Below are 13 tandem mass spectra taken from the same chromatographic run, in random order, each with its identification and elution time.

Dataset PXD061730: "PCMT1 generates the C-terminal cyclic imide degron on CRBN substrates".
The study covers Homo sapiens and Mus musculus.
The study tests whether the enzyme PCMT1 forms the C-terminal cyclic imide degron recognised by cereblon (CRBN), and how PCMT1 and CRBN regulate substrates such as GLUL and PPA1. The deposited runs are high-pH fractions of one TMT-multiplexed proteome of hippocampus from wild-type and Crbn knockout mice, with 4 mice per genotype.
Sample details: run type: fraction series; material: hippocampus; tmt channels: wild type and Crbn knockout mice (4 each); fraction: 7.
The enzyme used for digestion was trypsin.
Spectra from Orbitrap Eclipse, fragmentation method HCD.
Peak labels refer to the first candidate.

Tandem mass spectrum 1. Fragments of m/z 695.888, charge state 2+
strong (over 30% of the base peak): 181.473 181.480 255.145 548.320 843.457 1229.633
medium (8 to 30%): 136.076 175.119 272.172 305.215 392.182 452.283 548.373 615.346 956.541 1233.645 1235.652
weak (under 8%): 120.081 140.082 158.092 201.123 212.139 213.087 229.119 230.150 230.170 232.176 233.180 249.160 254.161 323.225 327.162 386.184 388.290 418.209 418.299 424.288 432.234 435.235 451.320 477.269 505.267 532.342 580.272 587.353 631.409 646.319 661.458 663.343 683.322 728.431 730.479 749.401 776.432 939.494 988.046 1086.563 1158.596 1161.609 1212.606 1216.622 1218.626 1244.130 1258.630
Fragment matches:
- y1, 175.119
- y2, 272.172
- y3, 435.235
- y4, 548.320
- y5, 663.343
- y6, 776.432
- y7, 939.494
- b1, 452.283
- b2, 615.346
- b3, 728.431
- b4, 843.457
- b5, 956.541
- y1-NH3, 158.092
- y2-H2O, 254.161
- y2-NH3, 255.145
- y3-NH3, 418.209
- y5-NH3, 646.319
- a1, 424.288
- a2, 587.353
- internal-LD-CO, 201.123
- internal-LD, 229.119
- internal-YLD, 392.182
- internal-YLDL, 505.267
- immonium F, 120.081
- immonium Y, 136.076
- tag ion, 305.215
Top candidate: (+304.21)-FYLDLYPR
ID confidence: very strong, 99%
Close rivals: none close
tR = 130.4 min

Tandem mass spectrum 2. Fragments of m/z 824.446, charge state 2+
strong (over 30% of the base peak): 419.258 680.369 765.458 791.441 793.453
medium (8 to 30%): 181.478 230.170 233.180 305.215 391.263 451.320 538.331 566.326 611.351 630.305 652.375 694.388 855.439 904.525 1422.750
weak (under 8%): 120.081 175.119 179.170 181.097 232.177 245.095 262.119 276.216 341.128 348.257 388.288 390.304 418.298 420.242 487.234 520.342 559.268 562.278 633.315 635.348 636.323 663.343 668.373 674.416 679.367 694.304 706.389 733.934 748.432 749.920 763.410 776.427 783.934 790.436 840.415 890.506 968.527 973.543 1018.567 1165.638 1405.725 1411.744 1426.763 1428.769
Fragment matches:
- y1, 451.320
- y2, 611.351
- y4, 855.439
- y5, 968.527
- b1, 419.258
- b2, 566.326
- b3, 680.369
- b4, 793.453
- b5, 890.506
- y3-CH4SO, 694.388
- y4-CH4SO, 791.441
- y5-CH4SO, 904.525
- y6-CH4SO, 1018.567
- y7-CH4SO, 1165.638
- b3-NH3, 663.343
- b4-NH3, 776.427
- b6-CH4SO, 973.543
- a1, 391.263
- a2, 538.331
- a3, 652.375
- a4, 765.458
- internal-PM(+15.99), 245.095
- internal-FN, 262.119
- immonium F, 120.081
- tag ion, 305.215
Top candidate: (+304.21)-NFNLPM(+15.99)C(+57.02)K(+304.21)
ID confidence: very strong, 99%
Close rivals: none close
tR = 100.0 min

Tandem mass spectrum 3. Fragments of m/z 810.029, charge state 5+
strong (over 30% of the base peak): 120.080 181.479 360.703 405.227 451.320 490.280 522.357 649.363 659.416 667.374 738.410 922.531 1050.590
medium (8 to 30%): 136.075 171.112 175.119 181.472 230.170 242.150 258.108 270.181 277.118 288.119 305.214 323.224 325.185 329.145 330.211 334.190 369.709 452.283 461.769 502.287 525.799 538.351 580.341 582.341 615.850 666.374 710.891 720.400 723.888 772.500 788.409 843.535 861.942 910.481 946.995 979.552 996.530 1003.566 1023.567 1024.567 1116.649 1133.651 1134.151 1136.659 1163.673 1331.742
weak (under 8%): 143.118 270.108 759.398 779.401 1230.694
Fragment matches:
- y1, 451.320
- y2, 522.357
- y3, 659.416
- y3 2+, 330.211
- y4, 772.500
- y5, 843.535
- y6, 1003.566
- y6 2+, 502.287
- y7, 1116.649
- y8, 1230.694
- y8 2+, 615.850
- y9, 1331.742
- y9 2+, 666.374
- y10 2+, 723.888
- y11 2+, 788.409
- y12 2+, 861.942
- y14 2+, 946.995
- y15 2+, 996.530
- b1, 452.283
- b2, 580.341
- b3, 667.374
- b4, 738.410
- b6, 922.531
- b7, 979.552
- b8, 1050.590
- b9, 1163.673
- y11-H2O 2+, 779.401
- b3-H2O, 649.363
- b4-H2O, 720.400
- internal-IG-CO, 143.118
- internal-IG, 171.112
- internal-LQ, 242.150
- internal-QE, 258.108
- internal-EAS-H2O, 270.108
- internal-LVG, 270.181
- internal-FE, 277.118
- internal-EAS, 288.119
- internal-QEA, 329.145
- immonium F, 120.080
- immonium Y, 136.075
- tag ion, 305.214
Top candidate: (+304.21)-FQSAAIGALQEASEAYLVGLFEDTNLC(+57.02)AIHAK(+304.21)
ID confidence: very strong, 99%
Close rivals: none close
tR = 171.2 min

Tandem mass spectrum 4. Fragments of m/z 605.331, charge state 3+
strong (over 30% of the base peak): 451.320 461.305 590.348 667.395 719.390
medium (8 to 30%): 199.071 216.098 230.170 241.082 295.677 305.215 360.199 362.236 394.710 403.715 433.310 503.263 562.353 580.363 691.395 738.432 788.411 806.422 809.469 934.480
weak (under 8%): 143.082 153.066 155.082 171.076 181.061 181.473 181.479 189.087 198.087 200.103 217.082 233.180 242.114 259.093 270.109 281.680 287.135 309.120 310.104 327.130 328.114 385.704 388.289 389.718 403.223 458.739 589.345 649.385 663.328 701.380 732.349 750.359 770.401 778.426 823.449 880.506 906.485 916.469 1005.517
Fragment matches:
- y1, 451.320
- y2, 580.363
- y3, 667.395
- y4, 738.432
- y5, 809.469
- y6, 880.506
- b1, 362.236
- b2, 461.305
- b3, 590.348
- b4, 719.390
- b5, 806.422
- b6, 934.480
- b7, 1005.517
- y2-H2O 2+, 281.680
- y3-H2O, 649.385
- b4-H2O, 701.380
- b5-H2O, 788.411
- b6-H2O, 916.469
- a2, 433.310
- a3, 562.353
- a4, 691.395
- a5, 778.426
- a6, 906.485
- internal-AA, 143.082
- internal-ES-CO, 189.087
- internal-SQ-H2O, 198.087
- internal-ES-H2O, 199.071
- internal-QA, 200.103
- internal-SQ, 216.098
- internal-ES, 217.082
- internal-EE-H2O, 241.082
- internal-EE, 259.093
- internal-SQA, 287.135
- tag ion, 305.215
Top candidate: (+304.21)-GVEESQAAASEK(+304.21)
ID confidence: very strong, 99%
Close rivals: none close
tR = 65.3 min

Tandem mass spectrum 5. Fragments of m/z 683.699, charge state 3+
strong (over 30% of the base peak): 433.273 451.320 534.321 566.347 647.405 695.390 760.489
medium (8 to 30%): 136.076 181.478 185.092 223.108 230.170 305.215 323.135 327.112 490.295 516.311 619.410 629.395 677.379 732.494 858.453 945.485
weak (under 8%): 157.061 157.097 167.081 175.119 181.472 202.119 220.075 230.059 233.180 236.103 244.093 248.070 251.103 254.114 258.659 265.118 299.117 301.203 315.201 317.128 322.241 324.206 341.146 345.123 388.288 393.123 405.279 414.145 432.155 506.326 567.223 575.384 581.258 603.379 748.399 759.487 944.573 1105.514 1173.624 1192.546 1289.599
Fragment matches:
- y1, 451.320
- y2, 566.347
- y3, 695.390
- y4, 858.453
- y5, 945.485
- y6, 1105.514
- y7, 1192.546
- y8, 1289.599
- b1, 433.273
- b2, 534.321
- b3, 647.405
- b4, 760.489
- b6, 944.573
- y3-H2O, 677.379
- b2-H2O, 516.311
- b3-H2O, 629.395
- b8-H2O, 1173.624
- a1, 405.279
- a2, 506.326
- a3, 619.410
- a4, 732.494
- internal-PS-CO, 157.097
- internal-PS-H2O, 167.081
- internal-PS, 185.092
- internal-SC(+57.02)-CO, 220.075
- internal-SY-CO, 223.108
- internal-SC(+57.02)-H2O, 230.059
- internal-SC(+57.02), 248.070
- internal-SY, 251.103
- internal-PSC(+57.02)-H2O, 327.112
- internal-PSC(+57.02), 345.123
- internal-PSC(+57.02)S, 432.155
- immonium Y, 136.076
- tag ion, 305.215
Top candidate: (+304.21)-QTILPSC(+57.02)SYEDK(+304.21)
ID confidence: very strong, 99%
Close rivals: none close
tR = 97.9 min

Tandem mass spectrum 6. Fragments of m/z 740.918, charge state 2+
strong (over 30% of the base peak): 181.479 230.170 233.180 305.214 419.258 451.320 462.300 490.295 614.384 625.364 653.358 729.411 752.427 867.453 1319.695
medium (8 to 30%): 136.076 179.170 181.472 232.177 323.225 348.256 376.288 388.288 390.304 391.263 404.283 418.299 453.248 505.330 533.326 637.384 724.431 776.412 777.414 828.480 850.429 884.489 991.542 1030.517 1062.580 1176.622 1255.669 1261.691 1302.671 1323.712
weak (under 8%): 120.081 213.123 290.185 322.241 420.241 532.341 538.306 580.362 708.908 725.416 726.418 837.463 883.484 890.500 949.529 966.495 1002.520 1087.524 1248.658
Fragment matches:
- y1, 451.320
- y2, 614.384
- y3, 729.411
- y4, 828.480
- y5, 991.542
- y6, 1062.580
- b1, 419.258
- b2, 490.295
- b3, 653.358
- b4, 752.427
- b5, 867.453
- b6, 1030.517
- b5-NH3, 850.429
- a1, 391.263
- a2, 462.300
- a3, 625.364
- a4, 724.431
- a6, 1002.520
- immonium Y, 136.076
- tag ion, 305.214
Top candidate: (+304.21)-NAYVDYK(+304.21)
ID confidence: very strong, 99%
Close rivals: none close
tR = 82.6 min

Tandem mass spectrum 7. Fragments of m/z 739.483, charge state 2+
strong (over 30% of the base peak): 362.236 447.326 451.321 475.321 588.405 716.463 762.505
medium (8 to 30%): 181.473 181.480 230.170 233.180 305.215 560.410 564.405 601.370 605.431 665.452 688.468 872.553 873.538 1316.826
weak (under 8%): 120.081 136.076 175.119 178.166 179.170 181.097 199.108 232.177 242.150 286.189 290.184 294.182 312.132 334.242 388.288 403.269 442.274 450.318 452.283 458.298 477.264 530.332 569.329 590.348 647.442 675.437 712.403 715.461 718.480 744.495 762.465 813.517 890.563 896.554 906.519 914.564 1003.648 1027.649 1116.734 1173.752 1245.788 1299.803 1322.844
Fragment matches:
- y1, 451.321
- y2, 564.405
- y3, 665.452
- y4, 762.505
- y5, 890.563
- y6, 1003.648
- y7, 1116.734
- b1, 362.236
- b2, 475.321
- b3, 588.405
- b4, 716.463
- b5, 813.517
- b6, 914.564
- b7, 1027.649
- y3-H2O, 647.442
- y4-H2O, 744.495
- y5-H2O, 872.553
- y5-NH3, 873.538
- b6-H2O, 896.554
- a1, 334.242
- a2, 447.326
- a3, 560.410
- a4, 688.468
- internal-PT-H2O, 181.097
- internal-PT, 199.108
- internal-LQ, 242.150
- tag ion, 305.215
Top candidate: (+304.21)-GILQPTLK(+304.21)
ID confidence: very strong, 99%
Close rivals: none close
tR = 106.5 min

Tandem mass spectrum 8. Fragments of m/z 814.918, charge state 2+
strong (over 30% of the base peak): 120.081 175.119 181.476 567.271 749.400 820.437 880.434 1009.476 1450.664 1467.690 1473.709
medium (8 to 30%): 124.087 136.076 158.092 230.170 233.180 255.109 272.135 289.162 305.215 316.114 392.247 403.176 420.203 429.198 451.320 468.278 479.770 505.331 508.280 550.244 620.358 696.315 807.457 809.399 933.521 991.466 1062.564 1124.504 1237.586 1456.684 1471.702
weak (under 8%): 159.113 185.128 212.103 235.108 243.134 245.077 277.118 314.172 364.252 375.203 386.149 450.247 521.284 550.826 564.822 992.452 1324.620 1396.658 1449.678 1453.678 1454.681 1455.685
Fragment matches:
- y1, 175.119
- y2, 289.162
- y3, 420.203
- y4, 567.271
- y5, 696.315
- y6, 809.399
- y7, 880.434
- y8, 1009.476
- y9, 1124.504
- y10, 1237.586
- b1, 392.247
- b2, 505.331
- b3, 620.358
- b4, 749.400
- b5, 820.437
- b6, 933.521
- b7, 1062.564
- y1-NH3, 158.092
- y2-NH3, 272.135
- y3-NH3, 403.176
- y4-NH3, 550.244
- y8-H2O, 991.466
- y8-NH3, 992.452
- a1, 364.252
- internal-AI, 185.128
- internal-IE, 243.134
- internal-DE, 245.077
- internal-EF, 277.118
- internal-EAI, 314.172
- internal-DEA, 316.114
- internal-LDEA, 429.198
- immonium F, 120.081
- tag ion, 305.215
Top candidate: (+304.21)-SLDEAIEFMNR
ID confidence: very strong, 99%
Close rivals: none close
tR = 128.4 min

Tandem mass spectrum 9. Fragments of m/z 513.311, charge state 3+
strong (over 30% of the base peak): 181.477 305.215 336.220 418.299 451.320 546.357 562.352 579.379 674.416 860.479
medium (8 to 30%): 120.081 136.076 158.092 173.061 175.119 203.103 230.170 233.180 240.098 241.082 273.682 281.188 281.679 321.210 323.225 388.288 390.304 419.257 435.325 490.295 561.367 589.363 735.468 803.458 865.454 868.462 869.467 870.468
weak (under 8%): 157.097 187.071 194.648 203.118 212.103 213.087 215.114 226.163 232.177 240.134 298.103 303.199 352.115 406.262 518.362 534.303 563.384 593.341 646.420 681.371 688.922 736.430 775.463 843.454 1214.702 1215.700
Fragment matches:
- y1, 451.320
- y1 2+, 226.163
- y2, 579.379
- y4, 735.468
- b1, 418.299
- b2, 546.357
- b3, 674.416
- b4, 803.458
- b5, 860.479
- y2-H2O, 561.367
- y2-NH3, 562.352
- y2-NH3 2+, 281.679
- b5-NH3, 843.454
- a1, 390.304
- a2, 518.362
- a3, 646.420
- a4, 775.463
- internal-GV, 157.097
- internal-EG, 187.071
- tag ion, 305.215
Top candidate: (+304.21)-LQQEGVQK(+304.21)
ID confidence: very strong, 99%
Close rivals: none close
tR = 74.2 min

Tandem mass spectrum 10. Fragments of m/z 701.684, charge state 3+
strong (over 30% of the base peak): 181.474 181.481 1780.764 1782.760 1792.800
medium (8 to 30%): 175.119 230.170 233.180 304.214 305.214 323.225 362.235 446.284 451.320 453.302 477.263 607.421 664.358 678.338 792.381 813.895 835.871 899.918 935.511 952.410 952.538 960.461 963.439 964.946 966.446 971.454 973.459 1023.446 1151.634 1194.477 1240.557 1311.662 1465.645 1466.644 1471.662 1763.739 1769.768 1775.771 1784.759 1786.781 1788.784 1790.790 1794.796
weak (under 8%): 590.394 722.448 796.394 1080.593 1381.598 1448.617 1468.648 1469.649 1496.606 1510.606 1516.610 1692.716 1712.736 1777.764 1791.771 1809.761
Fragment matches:
- y1, 451.320
- y2, 607.421
- y2 2+, 304.214
- y3, 722.448
- y5, 952.538
- y6, 1080.593
- y7, 1151.634
- y8, 1311.662
- y11 2+, 813.895
- b1, 362.235
- b2, 477.263
- b4, 678.338
- b5, 792.381
- b6, 952.410
- b7, 1023.446
- b10, 1381.598
- y2-NH3, 590.394
- y5-NH3, 935.511
- tag ion, 305.214
Top candidate: (+304.21)-GDSNNC(+57.02)AQTEDRK(+304.21)
ID confidence: very strong, 99%
Close rivals: none close
tR = 48.7 min

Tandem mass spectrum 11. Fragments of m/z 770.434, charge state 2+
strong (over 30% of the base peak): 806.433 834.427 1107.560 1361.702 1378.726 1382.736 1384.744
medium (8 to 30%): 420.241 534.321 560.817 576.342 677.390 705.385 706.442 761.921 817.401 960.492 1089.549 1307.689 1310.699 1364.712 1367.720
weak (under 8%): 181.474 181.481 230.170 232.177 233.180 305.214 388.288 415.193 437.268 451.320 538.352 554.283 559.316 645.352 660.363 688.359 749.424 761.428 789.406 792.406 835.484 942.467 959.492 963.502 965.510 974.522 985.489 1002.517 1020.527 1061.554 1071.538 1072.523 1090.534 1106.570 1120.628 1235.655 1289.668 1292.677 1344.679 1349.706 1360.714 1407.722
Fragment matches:
- y1, 451.320
- y2, 538.352
- y4, 706.442
- y5, 835.484
- y7, 1120.628
- y7 2+, 560.817
- b1, 420.241
- b2, 576.342
- b3, 705.385
- b4, 834.427
- b6, 1002.517
- b7, 1089.549
- b2-NH3, 559.316
- b3-NH3, 688.359
- b4-NH3, 817.401
- b6-NH3, 985.489
- b7-H2O, 1071.538
- b7-NH3, 1072.523
- a3, 677.390
- a4, 806.433
- a6, 974.522
- a7, 1061.554
- prec-H2O 2+, 761.428
- prec-NH3 2+, 761.921
- internal-REE, 415.193
- tag ion, 305.214
Top candidate: (+304.21)-DREEPASK(+304.21)
ID confidence: very strong, 99%
Close rivals: none close
tR = 48.7 min

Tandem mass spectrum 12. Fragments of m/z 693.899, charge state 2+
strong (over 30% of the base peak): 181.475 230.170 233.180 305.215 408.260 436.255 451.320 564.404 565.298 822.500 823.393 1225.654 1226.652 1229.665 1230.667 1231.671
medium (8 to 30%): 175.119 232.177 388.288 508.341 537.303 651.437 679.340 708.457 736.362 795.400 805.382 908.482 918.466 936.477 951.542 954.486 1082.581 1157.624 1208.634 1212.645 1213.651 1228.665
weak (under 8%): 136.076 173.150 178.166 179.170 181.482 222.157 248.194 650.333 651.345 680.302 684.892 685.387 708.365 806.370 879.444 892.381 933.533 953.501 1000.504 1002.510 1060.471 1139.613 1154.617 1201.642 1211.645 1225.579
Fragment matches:
- y1, 451.320
- y2, 564.404
- y3, 651.437
- y4, 708.457
- y5, 822.500
- y6, 951.542
- b1, 436.255
- b2, 565.298
- b3, 679.340
- b4, 736.362
- b5, 823.393
- b6, 936.477
- y6-H2O, 933.533
- b5-H2O, 805.382
- b5-NH3, 806.370
- b6-H2O, 918.466
- a1, 408.260
- a2, 537.303
- a3, 651.345
- a4, 708.365
- a5, 795.400
- a6, 908.482
- prec-H2O 2+, 684.892
- prec-NH3 2+, 685.387
- tag ion, 305.215
Top candidate: (+304.21)-MENGSLK(+304.21)
ID confidence: very strong, 99%
Close rivals: none close
tR = 74.9 min

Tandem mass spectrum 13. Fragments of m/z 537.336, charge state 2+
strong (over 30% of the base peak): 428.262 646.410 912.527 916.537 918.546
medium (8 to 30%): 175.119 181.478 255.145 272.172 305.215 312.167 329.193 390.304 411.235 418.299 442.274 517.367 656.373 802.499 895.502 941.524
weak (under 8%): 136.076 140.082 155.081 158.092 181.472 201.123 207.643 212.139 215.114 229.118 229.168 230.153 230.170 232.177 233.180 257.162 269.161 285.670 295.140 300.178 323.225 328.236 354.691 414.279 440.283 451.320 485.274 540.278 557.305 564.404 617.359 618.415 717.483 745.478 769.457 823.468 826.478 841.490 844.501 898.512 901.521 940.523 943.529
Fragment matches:
- y1, 175.119
- y2, 272.172
- y3, 329.193
- y4, 428.262
- y5, 557.305
- y6, 656.373
- b1, 418.299
- b2, 517.367
- b3, 646.410
- b4, 745.478
- b5, 802.499
- y1-NH3, 158.092
- y2-NH3, 255.145
- y3-NH3, 312.167
- y4-NH3, 411.235
- y5-NH3, 540.278
- a1, 390.304
- a3, 618.415
- a4, 717.483
- internal-GP, 155.081
- internal-VE-CO, 201.123
- internal-VE, 229.118
- tag ion, 305.215
Top candidate: (+304.21)-IVEVGPR
ID confidence: very strong, 99%
Close rivals: none close
tR = 75.5 min